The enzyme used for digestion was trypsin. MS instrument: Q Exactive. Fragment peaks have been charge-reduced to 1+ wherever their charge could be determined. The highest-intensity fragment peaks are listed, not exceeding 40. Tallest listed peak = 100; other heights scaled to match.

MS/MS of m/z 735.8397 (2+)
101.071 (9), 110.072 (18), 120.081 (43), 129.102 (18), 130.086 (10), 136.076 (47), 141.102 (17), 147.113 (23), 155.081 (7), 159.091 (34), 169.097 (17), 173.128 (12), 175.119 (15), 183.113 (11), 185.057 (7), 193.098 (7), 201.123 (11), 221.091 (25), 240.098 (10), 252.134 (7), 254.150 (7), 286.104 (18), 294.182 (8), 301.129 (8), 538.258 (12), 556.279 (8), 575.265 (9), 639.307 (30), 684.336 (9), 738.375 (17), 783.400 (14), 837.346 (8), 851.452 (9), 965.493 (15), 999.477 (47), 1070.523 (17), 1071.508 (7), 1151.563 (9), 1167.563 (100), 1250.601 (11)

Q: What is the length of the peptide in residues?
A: 13 amino acid residues.

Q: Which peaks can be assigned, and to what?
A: [(147.113, "y1"), (294.182, "y2"), (556.279, "y4"), (684.336, "y5"), (783.400, "y6"), (999.477, "y8"), (1070.523, "y9"), (1167.563, "y10"), (129.102, "y1-H2O"), (130.086, "y1-NH3"), (538.258, "y4-H2O"), (1250.601, "y11-H2O"), (185.057, "b2-H2O"), (286.104, "b3-H2O"), (141.102, "internal-PA-CO"), (169.097, "internal-PA"), (101.071, "immonium Q"), (120.081, "immonium F")]

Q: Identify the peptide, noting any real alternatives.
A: DSTPASEVQDFFK (very strong)

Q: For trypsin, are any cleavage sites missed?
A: None were missed.

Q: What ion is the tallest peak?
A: The annotation at m/z 1167.563 is y10, which stands for the last 10 residues (PASEVQDFFK), charge 1+.

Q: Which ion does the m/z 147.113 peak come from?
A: That peak, m/z 147.113, is y1: the last residue (K), charge 1+.

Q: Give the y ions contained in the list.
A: y1, y2, y4, y5, y6, y8, y9 and y10.